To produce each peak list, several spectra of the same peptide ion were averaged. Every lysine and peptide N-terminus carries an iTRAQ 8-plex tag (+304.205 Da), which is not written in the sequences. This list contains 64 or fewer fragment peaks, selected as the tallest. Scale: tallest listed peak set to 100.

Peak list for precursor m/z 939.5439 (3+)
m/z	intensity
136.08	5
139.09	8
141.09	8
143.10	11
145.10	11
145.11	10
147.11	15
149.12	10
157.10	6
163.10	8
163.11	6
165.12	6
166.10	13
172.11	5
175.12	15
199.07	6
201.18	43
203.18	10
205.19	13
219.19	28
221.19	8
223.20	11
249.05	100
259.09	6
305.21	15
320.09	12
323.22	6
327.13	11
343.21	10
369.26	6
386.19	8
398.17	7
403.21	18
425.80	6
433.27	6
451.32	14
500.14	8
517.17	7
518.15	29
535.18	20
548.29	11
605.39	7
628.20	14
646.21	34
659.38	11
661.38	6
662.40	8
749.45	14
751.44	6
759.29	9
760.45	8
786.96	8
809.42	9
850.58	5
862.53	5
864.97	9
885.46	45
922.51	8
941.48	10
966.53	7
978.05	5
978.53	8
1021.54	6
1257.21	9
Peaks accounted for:
451.32: y1
605.39: y3
662.40: y4
749.45: y5
862.53: y6
433.27: b1
548.29: b2
661.38: b3
760.45: b4
864.97: b9++
978.05: b11++
136.08: immonium Y
305.21: intact tag
978.53: b11++ isotope
Suggested sequence: QDLVYEKEDLLISGPGK 0.90
Modified residues: only the fixed ones
Bond coverage: 10 of 16
Organism: Escherichia coli
Order taken from the database: Y5-D9, P15-G16

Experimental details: Derived from Escherichia coli. Dissociation method: HCD.